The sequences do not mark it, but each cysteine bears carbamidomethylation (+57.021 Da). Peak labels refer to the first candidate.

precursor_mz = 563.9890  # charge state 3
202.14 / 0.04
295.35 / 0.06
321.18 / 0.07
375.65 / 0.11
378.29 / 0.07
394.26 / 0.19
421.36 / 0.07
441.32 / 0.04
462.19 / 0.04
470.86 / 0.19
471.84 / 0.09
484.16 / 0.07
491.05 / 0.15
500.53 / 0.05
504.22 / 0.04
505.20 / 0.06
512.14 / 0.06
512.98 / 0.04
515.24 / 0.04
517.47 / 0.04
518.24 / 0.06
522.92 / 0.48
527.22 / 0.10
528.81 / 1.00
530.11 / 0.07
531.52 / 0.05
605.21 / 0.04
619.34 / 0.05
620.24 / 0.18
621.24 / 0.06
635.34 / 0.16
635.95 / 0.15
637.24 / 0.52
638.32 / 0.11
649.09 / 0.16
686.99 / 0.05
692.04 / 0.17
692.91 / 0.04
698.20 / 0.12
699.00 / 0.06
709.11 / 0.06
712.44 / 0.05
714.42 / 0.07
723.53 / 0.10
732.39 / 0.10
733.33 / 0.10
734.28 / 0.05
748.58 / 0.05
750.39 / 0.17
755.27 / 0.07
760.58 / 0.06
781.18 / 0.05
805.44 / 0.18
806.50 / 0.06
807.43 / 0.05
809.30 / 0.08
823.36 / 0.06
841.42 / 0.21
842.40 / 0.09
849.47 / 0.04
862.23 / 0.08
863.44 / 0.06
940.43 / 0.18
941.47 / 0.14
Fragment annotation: 394.26 = y3 +VNR(+6), 637.24 = y5 +NE, 750.39 = y6 +L, 375.65 = y6++, 849.47 = y7 +V, 441.32 = b4, 712.44 = b7 +ASL, 841.42 = b8 +E, 940.43 = b9 +V, 470.86 = b9++, 527.22 = b10++ +L, 649.09 = b12++ +NE, 698.20 = b13++ +V, 505.20 = y4-H2O, 619.34 = y5-H2O, 620.24 = y5-NH3, 723.53 = y13-H2O++, 823.36 = b8-H2O, 732.39 = y13++ or y6-H2O, 621.24 = y5-NH3 iso1, 638.32 = y5 iso1, 842.40 = b8 iso1, 941.47 = b9 iso1
Putative peptide: ILDVASLEVLNEVNR(+6), almost certain, 99%
Calculated monoisotopic mass: 1688.9404 Da
Mass error: +2.8 ppm
Bond coverage: 7 of 14
Neutral mass: 1688.945 Da

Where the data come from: The sample was obtained from Homo sapiens. Experimental condition: strain: RPE-1; material: cell lysate; extract: GFP nanotrap immunoprecipitation; silac channels: GFP (light), GFP-SNX3 (medium), GFP-SNX12 (heavy). Digestion of the proteins employed trypsin. Data were collected with CID fragmentation on LTQ Orbitrap Velos. The fragment scans are low resolution (about ±0.5 m/z).